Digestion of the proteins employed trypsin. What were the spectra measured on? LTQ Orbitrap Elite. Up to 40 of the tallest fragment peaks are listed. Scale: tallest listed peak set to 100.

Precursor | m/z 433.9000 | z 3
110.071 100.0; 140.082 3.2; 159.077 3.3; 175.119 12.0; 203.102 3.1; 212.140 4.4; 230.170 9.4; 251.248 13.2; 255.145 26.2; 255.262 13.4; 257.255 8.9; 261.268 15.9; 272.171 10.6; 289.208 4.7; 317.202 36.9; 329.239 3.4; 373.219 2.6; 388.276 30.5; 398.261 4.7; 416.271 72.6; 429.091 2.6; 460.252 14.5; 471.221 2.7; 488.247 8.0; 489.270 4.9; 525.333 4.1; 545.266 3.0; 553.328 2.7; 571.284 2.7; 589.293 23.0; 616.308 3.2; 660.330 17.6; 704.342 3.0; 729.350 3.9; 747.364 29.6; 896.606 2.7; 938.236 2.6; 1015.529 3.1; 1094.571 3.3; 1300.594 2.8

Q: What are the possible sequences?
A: [TMT6plex]-SVHSAESTPR
Probability correct: 99%

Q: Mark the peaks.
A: 175.119 y1, 272.171 y2, 373.219 y3, 460.252 y4, 589.293 y5, 660.330 y6, 747.364 y7, 317.202 b1, 416.271 b2, 553.328 b3, 255.145 y2-NH3, 571.284 y5-H2O, 729.350 y7-H2O, 398.261 b2-H2O, 289.208 a1, 388.276 a2, 525.333 a3, 159.077 int SA, 110.071 imm(H), 230.170 intact tag

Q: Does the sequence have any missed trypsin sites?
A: No.

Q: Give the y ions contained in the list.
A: y1, y2, y3, y4, y5, y6 and y7.

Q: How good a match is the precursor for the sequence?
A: The calculated m/z equals 433.9000; accordingly, the error equals 0.0 ppm.

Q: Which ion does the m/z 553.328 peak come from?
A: m/z 553.328 is identified as b3, representing the first 3 residues (SVH), charge 1+.